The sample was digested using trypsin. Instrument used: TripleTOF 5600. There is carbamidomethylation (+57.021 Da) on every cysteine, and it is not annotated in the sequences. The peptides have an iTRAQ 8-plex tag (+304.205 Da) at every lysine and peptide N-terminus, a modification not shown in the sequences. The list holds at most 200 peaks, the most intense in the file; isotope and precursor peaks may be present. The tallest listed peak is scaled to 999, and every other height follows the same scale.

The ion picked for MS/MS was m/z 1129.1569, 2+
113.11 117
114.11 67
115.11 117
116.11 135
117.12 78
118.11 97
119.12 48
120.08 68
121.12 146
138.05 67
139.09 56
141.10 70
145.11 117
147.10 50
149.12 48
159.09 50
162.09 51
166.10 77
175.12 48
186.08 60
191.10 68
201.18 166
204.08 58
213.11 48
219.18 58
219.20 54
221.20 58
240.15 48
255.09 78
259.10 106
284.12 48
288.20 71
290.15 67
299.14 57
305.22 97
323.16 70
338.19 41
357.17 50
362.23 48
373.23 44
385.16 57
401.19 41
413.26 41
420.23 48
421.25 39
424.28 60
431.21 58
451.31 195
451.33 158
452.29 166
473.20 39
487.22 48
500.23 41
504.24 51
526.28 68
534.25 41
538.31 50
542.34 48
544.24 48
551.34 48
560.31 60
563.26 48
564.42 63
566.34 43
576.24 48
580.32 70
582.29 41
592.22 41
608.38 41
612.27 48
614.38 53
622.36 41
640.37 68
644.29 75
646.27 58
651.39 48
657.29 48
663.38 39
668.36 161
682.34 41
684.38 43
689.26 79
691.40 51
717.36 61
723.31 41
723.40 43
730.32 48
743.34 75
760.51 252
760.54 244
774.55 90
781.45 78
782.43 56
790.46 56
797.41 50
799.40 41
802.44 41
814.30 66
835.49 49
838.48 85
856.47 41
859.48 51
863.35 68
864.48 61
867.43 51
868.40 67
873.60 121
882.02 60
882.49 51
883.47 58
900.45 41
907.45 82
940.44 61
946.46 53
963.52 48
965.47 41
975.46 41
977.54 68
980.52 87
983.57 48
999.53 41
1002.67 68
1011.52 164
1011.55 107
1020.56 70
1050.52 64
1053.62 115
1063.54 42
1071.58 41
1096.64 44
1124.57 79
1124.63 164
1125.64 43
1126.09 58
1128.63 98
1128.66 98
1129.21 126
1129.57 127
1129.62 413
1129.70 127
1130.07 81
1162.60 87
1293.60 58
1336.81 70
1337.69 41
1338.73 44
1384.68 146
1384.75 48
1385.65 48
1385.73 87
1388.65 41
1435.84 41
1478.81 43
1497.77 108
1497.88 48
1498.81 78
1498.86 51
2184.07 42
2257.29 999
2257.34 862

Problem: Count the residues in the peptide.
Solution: Number of residues: 14.

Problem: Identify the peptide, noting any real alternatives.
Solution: FSELTEIMEIPVLK
Match probability: 99%
Not ruled out: none

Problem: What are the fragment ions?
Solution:
451.31,y1+
873.60,y5+
452.29,b1+
668.36,b3+
781.45,b4+
882.49,b5+
1011.52,b6+
1124.63,b7+
1384.68,b9+
1497.77,b10+
864.48,b5-H2O+
424.28,a1+
640.37,a3+
2257.29,precursor+
113.11,reporter
114.11,reporter
115.11,reporter
116.11,reporter
117.12,reporter
118.11,reporter
119.12,reporter
121.12,reporter
1125.64,b7+ iso1